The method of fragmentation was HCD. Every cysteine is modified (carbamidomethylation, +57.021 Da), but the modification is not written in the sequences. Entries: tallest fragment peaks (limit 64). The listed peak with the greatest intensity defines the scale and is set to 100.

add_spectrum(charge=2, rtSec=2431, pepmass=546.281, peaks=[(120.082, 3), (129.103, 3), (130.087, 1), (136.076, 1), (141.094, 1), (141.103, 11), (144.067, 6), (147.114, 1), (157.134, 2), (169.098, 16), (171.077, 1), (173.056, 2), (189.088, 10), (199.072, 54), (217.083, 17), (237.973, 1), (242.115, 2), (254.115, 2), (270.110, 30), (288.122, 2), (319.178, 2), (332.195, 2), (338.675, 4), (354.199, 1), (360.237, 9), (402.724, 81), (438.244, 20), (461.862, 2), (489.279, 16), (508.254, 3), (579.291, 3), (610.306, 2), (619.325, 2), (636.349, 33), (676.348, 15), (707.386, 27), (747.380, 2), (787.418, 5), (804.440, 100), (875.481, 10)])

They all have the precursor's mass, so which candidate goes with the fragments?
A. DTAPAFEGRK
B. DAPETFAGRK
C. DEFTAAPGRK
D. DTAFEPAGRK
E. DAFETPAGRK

DTAPAFEGRK, candidate A.

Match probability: 99%
Matched peaks: y1 = 147.114; y3 = 360.237; y4 = 489.279; y5 = 636.349; y6 = 707.386; y6^2 = 354.199; y7 = 804.440; y7^2 = 402.724; y8 = 875.481; y8^2 = 438.244; b2 = 217.083; b3 = 288.122; y1-H2O = 129.103; y1-NH3 = 130.087; y5-NH3 = 619.325; y7-NH3 = 787.418; b2-H2O = 199.072; b3-H2O = 270.110; a2 = 189.088; int. AP-CO = 141.103; int. AP = 169.098; imm F = 120.082